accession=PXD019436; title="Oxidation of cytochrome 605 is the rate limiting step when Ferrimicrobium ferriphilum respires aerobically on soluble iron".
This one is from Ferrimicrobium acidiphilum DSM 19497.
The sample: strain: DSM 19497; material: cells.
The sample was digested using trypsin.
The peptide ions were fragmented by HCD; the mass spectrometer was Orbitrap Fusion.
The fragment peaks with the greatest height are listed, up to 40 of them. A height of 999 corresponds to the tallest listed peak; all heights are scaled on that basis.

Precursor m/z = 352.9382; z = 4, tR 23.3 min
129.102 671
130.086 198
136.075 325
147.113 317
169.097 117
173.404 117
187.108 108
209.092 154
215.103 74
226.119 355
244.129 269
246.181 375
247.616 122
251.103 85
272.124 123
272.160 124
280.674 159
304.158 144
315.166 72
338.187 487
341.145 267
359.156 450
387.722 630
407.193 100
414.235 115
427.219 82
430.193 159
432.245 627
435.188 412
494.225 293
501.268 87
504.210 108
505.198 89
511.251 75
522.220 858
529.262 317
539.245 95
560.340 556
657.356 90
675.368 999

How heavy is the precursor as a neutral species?
Using (m/z − 1.00728) × 4, the mass is 1407.724 Da.

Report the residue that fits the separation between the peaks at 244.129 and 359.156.
It works out to 115.027, which fits aspartate (D) (residue mass 115.027).

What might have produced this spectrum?
DKDYIVDKGEVK
Confidence: 99%
Close rivals: none

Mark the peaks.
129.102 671 y1-H2O+
130.086 198 y1-NH3+
136.075 325 immonium Y
147.113 317 y1+
169.097 117 unassigned
173.404 117 unassigned
187.108 108 internal-VD-CO
209.092 154 unassigned
215.103 74 internal-VD
226.119 355 b2-H2O+
244.129 269 b2+
246.181 375 y2+
247.616 122 unassigned
251.103 85 unassigned
272.124 123 unassigned
272.160 124 y5-NH3++
280.674 159 y5++
304.158 144 unassigned
315.166 72 internal-KGE
338.187 487 y6++
341.145 267 b3-H2O+
359.156 450 b3+
387.722 630 y7++
407.193 100 internal-KDY
414.235 115 y4-H2O+
427.219 82 unassigned
430.193 159 internal-DKGE
432.245 627 y4+
435.188 412 unassigned
494.225 293 a4+
501.268 87 unassigned
504.210 108 b4-H2O+
505.198 89 b4-NH3+
511.251 75 unassigned
522.220 858 b4+
529.262 317 unassigned
539.245 95 unassigned
560.340 556 y5+
657.356 90 y6-H2O+
675.368 999 y6+

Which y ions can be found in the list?
y1, y2, y4, y5, y6 and y7.

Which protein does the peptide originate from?
Protein translocase subunit SecA (secA, A0A0D8FVV7), residues 304 to 315.